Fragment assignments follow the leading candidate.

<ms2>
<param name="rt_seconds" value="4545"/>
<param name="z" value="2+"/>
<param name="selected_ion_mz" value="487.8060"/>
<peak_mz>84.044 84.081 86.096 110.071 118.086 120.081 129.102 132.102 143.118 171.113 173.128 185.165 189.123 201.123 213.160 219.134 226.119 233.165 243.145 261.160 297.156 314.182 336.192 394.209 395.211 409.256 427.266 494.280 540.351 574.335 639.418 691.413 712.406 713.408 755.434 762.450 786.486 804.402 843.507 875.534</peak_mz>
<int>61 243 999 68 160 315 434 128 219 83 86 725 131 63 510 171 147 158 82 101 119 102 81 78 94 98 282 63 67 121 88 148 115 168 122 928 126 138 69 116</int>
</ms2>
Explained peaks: 84.081 immonium K-NH3, 86.096 immonium L/I, 120.081 immonium F, 132.102 y1, 171.113 y2-H2O, 185.165 a2, 189.123 y2, 213.160 b2, 233.165 int(IF-CO), 243.145 int(NK), 261.160 int(IF), 314.182 int(ANK), 336.192 y3, 427.266 int(LANK), 639.418 b6, 691.413 y6, 762.450 y7, 786.486 b7, 843.507 b8, 875.534 y8
Peptide candidates: {"VLANKIFGI": 0.99}
Molecular formula: C47H79N11O11; Calculated monoisotopic mass: 973.5961 Da; Mass error: +1.4 ppm; Share of listed intensity explained: 68%; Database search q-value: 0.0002; Measured neutral mass: 973.597 Da

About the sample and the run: The specimen is from Homo sapiens. Conditions of this sample: run type: fraction series; strain: SK-N-MC expressing HLA-A*02:01; material: cells; health: Ewing sarcoma; treatment: interferon gamma; dose: 100 IU/mL; time: 24 h; extract: HLA class I peptides (bb7.2 immunoprecipitation); fraction: 9. No digest: the peptides were measured without adding a protease. Peptides were fragmented with HCD and the spectra were recorded on Orbitrap Fusion.